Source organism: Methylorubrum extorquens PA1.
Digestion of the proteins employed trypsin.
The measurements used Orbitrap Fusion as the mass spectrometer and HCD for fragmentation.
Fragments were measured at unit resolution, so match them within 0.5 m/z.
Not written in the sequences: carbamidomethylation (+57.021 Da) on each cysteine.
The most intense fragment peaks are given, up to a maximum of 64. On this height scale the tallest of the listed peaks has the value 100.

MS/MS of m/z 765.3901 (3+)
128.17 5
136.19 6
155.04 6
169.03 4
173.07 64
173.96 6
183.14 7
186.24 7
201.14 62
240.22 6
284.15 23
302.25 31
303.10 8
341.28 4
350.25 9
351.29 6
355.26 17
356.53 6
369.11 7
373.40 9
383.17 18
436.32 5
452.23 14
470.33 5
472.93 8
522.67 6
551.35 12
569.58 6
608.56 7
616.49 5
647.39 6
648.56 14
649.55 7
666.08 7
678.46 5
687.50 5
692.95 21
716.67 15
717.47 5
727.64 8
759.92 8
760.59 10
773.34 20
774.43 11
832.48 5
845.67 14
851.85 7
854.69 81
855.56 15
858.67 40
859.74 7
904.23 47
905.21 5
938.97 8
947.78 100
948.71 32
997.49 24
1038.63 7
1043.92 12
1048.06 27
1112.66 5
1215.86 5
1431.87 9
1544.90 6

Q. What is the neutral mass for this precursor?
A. Mass (neutral) 2293.148 Da, computed as (m/z − 1.00728) × 3.

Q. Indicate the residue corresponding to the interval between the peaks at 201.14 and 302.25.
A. Observed 101.11, residue mass 101.05, matched to threonine (T).

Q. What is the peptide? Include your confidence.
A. AETVSVYLTDGDGKPLPAEGFK
Probability correct: 99%

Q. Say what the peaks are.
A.
- Y immonium, 136.19
- a2, 173.07
- b2-H2O, 183.14
- b2, 201.14
- b3-H2O, 284.15
- b3, 302.25
- a4, 373.40
- b4-H2O, 383.17
- b5-H2O, 470.33
- y10^2+, 522.67
- y5, 551.35
- y12^2+, 608.56
- y6, 648.56
- y6 M+1, 649.55
- y13^2+, 666.08
- y20-H2O^3+, 692.95
- y14^2+, 716.67
- y15^2+, 773.34
- b8-H2O or y16-H2O^2+, 845.67
- y16^2+, 854.69
- y8, 858.67
- y8 M+1, 859.74
- y17^2+, 904.23
- y18-H2O^2+ or y18-NH3^2+, 938.97
- y18^2+, 947.78
- y19^2+, 997.49
- y20-H2O^2+, 1038.63
- y10, 1043.92
- y12, 1215.86
- y14, 1431.87
- y15, 1544.90

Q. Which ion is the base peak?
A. It is y18^2+ at m/z 947.78: the last 18 residues (SVYLTDGDGKPLPAEGFK), charge 2+.

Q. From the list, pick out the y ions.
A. y5, y6, y8, y10, y12, y13, y14, y15, y16, y17, y18 and y19.

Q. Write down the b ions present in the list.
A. b2 and b3.

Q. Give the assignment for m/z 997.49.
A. Assignment for m/z 997.49: y19^2+, i.e. the last 19 residues (VSVYLTDGDGKPLPAEGFK), charge 2+.